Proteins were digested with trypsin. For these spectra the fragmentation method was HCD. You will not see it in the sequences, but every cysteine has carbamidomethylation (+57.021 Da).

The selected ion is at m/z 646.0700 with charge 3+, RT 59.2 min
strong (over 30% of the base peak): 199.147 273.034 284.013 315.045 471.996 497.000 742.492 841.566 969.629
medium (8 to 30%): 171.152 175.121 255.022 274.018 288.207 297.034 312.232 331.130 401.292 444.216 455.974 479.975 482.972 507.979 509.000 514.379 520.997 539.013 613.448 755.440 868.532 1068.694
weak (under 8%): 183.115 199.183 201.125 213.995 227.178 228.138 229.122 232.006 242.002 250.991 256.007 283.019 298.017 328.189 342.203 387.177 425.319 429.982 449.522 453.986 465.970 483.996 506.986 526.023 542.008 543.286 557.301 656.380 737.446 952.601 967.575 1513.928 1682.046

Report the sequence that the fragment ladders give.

Neutral precursor mass: 1935.188 Da, from m/z 646.0700 at charge 3+.

Reading from the C-terminal end, the y series starts at water plus a proton (19.018):
y1 175.121: +156.103 = R
y2 288.207: +113.086 = L/I
y3 401.292: +113.085 = L/I
y4 514.379: +113.087 = L/I
y5 613.448: +99.069 = V
y6 742.492: +129.044 = E
y7 841.566: +99.074 = V
y8 969.629: +128.063 = Q
y9 1068.694: +99.065 = V
Intact peptide (MH+) less the final y ion: 867.50 = unidentified residues

b ladder as read from the N-terminus, with a proton (1.007) as the base:
b2 199.147: +198.140 = maybe V + V
b3 312.232: +113.085 = L/I
b4 425.319: +113.087 = L/I
b ion 755.440: +330.121 = unidentified residues
b ion 868.532: +113.092 = L/I

Reading, N- to C-terminus: {198.140}LL{330.121}LVQVEVLLLR (unresolved stretches are given as masses). L is written for L/I.

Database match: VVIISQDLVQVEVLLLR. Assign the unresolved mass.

VV accounts for the 198.140 gap (calc. 198.137).
SQD accounts for the 330.121 gap (calc. 330.118).
Its calculated mass is 1935.177 Da, and the precursor gives 1935.188.

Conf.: 99%
Ion assignments:
  175.121 y1
  288.207 y2
  401.292 y3
  514.379 y4
  613.448 y5
  742.492 y6
  841.566 y7
  969.629 y8
  1068.694 y9
  199.147 b2
  312.232 b3
  425.319 b4
  755.440 b7
  868.532 b8
  952.601 y8-17
  171.152 a2
  328.189 DLV internal
  331.130 SQD internal
  444.216 ISQD internal